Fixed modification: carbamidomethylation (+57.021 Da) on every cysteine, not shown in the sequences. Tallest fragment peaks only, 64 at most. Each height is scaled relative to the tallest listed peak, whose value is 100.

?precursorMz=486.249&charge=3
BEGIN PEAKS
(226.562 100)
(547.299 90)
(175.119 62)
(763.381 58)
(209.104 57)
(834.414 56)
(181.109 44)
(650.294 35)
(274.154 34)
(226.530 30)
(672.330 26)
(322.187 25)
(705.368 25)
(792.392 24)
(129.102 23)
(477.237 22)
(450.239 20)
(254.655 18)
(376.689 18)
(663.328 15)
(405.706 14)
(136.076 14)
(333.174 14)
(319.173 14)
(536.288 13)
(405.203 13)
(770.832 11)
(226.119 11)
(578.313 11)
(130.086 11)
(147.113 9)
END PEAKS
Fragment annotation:
175.12 y1
226.12 internal-PQ
274.15 y4++
322.19 y2
333.17 b5++
376.69 b6++
405.20 b7++
450.24 y3
536.29 b4
547.30 y4
663.33 y11-H2O++
672.33 y11++
705.37 y6
792.39 y7
ID: IERHESGTPQFR
Reliability: secure
Mods: none
Elemental formula: C62H97N21O20
Calculated monoisotopic mass: 1455.7219 Da
Intensity explained: 42%
Bond coverage: 9 of 11
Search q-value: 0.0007
Source protein: Methyltransferase type 11 domain-containing protein (FOMPIDRAFT_1021214, S8G7U6)
Precursor neutral mass: 1455.725 Da
Order not fixed by the main ion series: E2-H4

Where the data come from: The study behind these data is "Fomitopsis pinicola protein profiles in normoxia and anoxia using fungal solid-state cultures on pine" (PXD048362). Taxonomy: Fomitopsis pinicola. The proteins were cleaved with trypsin. Data acquired on Orbitrap Exploris 480.